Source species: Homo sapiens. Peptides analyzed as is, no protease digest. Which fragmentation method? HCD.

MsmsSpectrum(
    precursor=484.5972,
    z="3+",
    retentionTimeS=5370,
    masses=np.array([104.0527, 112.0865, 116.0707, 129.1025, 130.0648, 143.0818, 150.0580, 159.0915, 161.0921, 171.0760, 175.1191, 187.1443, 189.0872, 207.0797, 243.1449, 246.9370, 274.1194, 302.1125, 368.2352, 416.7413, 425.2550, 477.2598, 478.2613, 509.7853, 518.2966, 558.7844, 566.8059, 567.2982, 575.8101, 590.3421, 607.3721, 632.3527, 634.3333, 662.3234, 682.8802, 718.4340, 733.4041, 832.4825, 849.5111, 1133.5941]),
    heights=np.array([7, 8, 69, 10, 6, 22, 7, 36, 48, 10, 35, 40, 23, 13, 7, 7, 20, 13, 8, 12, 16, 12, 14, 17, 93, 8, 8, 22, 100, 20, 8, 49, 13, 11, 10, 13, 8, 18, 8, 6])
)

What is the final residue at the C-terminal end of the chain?
Arginine (R).

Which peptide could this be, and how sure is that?
STIDWNKLYRR, 0.99

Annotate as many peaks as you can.
575.81 is y8²⁺, 518.30 is y7²⁺, 632.35 is y9²⁺, 161.09 is a2, 159.09 is imm. W, 175.12 is y1, 189.09 is b2, 567.30 is y8-NH3²⁺, 274.12 is int DW-CO, 590.34 is y4-NH3, 832.48 is y6-NH3, 509.79 is y7-NH3²⁺, 425.26 is y6²⁺, 718.43 is y5-NH3, 302.11 is int DW, 477.26 is y3-NH3, 416.74 is y6-NH3²⁺, 171.08 is b2-H2O, 682.88 is y10²⁺, 112.09 is imm. R-NH3, 849.51 is y6, 368.24 is y5²⁺, 607.37 is y4, 566.81 is y8-H2O²⁺, 243.14 is int NK, 1133.59 is y8-NH3